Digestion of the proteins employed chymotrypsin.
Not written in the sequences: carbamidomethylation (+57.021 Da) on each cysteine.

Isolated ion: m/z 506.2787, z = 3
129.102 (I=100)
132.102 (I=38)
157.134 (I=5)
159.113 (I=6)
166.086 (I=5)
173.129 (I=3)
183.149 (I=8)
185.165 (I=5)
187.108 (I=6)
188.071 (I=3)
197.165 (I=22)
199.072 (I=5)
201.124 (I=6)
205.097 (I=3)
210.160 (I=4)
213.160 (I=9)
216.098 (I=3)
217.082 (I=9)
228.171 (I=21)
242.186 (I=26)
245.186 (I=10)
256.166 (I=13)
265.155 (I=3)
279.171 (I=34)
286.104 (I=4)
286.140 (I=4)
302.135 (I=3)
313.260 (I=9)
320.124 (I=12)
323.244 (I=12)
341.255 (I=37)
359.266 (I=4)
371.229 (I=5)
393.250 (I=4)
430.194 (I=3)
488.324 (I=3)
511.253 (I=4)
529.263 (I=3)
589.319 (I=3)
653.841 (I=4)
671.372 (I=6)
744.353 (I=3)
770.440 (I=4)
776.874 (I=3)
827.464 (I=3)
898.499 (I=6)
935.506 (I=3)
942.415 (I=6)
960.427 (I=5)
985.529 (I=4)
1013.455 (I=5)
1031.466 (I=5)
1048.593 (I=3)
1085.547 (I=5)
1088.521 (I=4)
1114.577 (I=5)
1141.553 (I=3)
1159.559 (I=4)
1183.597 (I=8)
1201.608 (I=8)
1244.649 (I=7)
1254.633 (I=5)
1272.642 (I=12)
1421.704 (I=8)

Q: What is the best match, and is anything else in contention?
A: IKEGDKVGASESALL 98%

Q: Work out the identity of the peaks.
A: 132.10: y1, 242.19: b2, 1272.64: b13, 245.19: y2, 1183.60: b12-H2O, 1201.61: b12, 1244.65: a13, 671.37: b6, 898.50: b9, 1114.58: b11, 1254.63: b13-H2O, 371.23: b3, 770.44: b7, 985.53: b10, 430.19: KEGD internal, 827.46: b8, 216.10: GAS internal

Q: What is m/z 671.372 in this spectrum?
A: For m/z 671.372, the assignment is b6: the first 6 residues (IKEGDK), charge 1+.

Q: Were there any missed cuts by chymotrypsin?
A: 1; cleavage was missed after L14.